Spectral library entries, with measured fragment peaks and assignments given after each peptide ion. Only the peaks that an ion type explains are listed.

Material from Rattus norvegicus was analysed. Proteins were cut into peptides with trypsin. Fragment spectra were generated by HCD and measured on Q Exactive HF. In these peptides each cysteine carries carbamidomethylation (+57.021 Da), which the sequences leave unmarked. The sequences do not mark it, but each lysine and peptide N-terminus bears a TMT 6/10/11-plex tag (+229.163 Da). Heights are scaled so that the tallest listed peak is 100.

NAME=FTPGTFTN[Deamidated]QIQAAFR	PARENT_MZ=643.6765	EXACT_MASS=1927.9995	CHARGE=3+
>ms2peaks
[101.072,14] imm Q
[120.081,100] imm F
[175.119,20] y1
[217.082,8] internal TN[Deamidated]
[230.171,19] intact tag
[244.094,10] internal N[Deamidated]Q
[322.188,13] y2
[377.234,8] b1
[393.226,12] y3
[464.261,26] y4
[478.287,38] b2
[575.299,9] y5-NH3
[592.321,60] y5
[632.362,18] b4
[705.408,37] y6
[715.399,24] b5-H2O
[733.411,42] b5
[816.438,12] y7-NH3
[833.467,19] y7
[880.478,18] b6
[948.492,20] y8
[1049.537,14] y9
[1096.551,6] b8
[1224.601,7] b9
END
Reliability: 0.99

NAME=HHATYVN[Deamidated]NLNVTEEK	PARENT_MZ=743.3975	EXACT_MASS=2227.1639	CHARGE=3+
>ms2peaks
[110.072,16] imm H
[136.076,10] imm Y
[230.170,51] intact tag
[329.684,11] b4-H2O^2
[338.691,14] b4^2
[376.276,34] y1
[411.217,16] b5-H2O^2
[420.223,17] b5^2
[469.757,15] b6^2
[505.319,32] y2
[527.270,40] b7^2
[575.330,13] b3
[584.292,68] b8^2
[634.362,34] y3
[640.834,32] b9^2
[676.374,10] b4
[689.344,21] b10-NH3^2
[697.856,26] b10^2
[735.410,100] y4
[834.477,25] y5
[839.438,12] b5
[948.521,33] y6
END
Reliability: 0.95